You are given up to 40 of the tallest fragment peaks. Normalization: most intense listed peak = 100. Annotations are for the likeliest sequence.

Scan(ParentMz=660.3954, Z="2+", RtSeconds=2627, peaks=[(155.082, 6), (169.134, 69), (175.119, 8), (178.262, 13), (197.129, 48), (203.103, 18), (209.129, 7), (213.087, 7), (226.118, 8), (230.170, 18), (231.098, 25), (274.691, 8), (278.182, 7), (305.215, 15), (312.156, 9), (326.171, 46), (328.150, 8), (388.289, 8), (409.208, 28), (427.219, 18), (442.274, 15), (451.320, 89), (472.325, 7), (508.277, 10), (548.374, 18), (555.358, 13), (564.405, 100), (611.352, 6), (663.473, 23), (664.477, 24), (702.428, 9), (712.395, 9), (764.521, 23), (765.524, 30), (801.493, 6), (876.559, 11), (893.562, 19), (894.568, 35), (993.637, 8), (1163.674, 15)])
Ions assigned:
mz,ion
169.134,int PV-CO
197.129,int PV
203.103,a2
213.087,b2-H2O
231.098,b2
305.215,intact tag
326.171,int EPV
328.150,b3
409.208,b4-H2O
427.219,b4
451.320,y1
564.405,y2
663.473,y3
764.521,y4
893.562,y5
Matches: {"TEPVETVLK(tmtpro)": 0.99}
Modified residues: a TMTpro tag on K9; Calculated mass: 1318.7669 Da; Bond coverage: 7 of 8; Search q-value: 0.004; From protein: Prostaglandin reductase-3 (Ptgr3, Q8BGC4); Position in protein: 226-234; Species: Mus musculus; Stretches of unproven order: T1-E2

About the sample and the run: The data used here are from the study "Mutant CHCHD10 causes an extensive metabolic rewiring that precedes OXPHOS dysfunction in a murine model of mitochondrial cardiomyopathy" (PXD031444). Sample organism: Mus musculus. The sample: material: heart. Protein cleavage by trypsin. Setup: Orbitrap Fusion Lumos, HCD.